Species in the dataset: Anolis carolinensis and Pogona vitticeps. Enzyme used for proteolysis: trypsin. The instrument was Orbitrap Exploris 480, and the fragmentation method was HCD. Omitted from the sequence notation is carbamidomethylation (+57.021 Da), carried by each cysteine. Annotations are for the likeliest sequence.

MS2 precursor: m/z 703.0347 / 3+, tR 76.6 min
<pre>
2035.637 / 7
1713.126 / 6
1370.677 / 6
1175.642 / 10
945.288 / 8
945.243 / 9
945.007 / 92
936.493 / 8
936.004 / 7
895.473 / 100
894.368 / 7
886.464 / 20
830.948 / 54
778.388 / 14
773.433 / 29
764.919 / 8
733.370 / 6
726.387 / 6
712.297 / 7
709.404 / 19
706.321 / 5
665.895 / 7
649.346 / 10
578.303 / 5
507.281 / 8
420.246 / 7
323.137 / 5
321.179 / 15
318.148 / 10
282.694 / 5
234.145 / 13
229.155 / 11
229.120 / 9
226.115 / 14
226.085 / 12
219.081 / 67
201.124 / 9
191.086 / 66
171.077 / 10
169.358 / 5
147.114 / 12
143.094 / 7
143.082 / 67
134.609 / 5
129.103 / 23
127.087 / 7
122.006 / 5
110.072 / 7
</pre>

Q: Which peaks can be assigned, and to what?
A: 147.11 -> y1, 234.15 -> y2, 321.18 -> y3, 420.25 -> y4, 507.28 -> y5, 578.30 -> y6, 649.35 -> y7, 778.39 -> y8, 665.90 -> y13²⁺, 709.40 -> y14²⁺, 773.43 -> y15²⁺, 830.95 -> y16²⁺, 895.47 -> y17²⁺, 945.01 -> y18²⁺, 219.08 -> b2, 318.15 -> b3, 129.10 -> y1-H2O, 764.92 -> y15-NH3²⁺, 886.46 -> y17-H2O²⁺, 936.00 -> y18-H2O²⁺, 936.49 -> y18-NH3²⁺, 191.09 -> a2, 143.08 -> AA internal, 201.12 -> VE-CO internal, 229.12 -> VE internal

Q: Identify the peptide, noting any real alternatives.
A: SMVEDQSGLRLLEAASVSSK
Probability correct: 0.99
Runners-up: nothing close

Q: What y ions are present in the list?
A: y1, y2, y3, y4, y5, y6, y7, y8, y13, y14, y15, y16, y17 and y18.

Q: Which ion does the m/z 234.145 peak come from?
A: m/z 234.145 corresponds to y2, i.e. the last 2 residues (SK), charge 1+.

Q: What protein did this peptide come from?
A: Desmoplakin isoform X1 (DSP, A0ABM5GAM5, Pogona vitticeps), residues 2805 to 2824.